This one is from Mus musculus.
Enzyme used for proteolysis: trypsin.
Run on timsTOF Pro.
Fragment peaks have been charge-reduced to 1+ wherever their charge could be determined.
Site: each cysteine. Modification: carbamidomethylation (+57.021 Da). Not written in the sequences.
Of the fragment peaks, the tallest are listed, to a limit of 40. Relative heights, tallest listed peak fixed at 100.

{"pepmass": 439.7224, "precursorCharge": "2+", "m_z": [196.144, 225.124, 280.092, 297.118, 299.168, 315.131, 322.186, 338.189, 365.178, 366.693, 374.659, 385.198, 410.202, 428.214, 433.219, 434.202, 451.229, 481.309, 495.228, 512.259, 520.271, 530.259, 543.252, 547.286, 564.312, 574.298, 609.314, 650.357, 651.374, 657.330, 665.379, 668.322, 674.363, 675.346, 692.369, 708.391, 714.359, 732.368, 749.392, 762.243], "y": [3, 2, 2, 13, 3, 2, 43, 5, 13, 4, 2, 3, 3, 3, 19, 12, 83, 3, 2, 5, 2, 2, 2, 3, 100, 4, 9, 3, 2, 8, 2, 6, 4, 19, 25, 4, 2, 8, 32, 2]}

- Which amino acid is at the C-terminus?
  That is arginine (R).

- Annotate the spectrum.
  y2 at 322.19 | y3 at 451.23 | y4 at 564.31 | y5 at 692.37 | y6 at 749.39 | b3 at 315.13 | b4 at 428.21 | y3-H2O at 433.22 | y3-NH3 at 434.20 | y4-NH3 at 547.29 | y5-H2O at 674.36 | y5-NH3 at 675.35 | y6-NH3 at 732.37 | b3-H2O at 297.12 | b4-H2O at 410.20 | internal-GQL at 299.17

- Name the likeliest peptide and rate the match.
  #1 EGQLEFR - 0.99

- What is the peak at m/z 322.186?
  At m/z 322.186: y2, corresponding to the last 2 residues (FR), charge 1+.

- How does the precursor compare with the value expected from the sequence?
  Computed m/z 439.7220, giving +1.0 ppm error.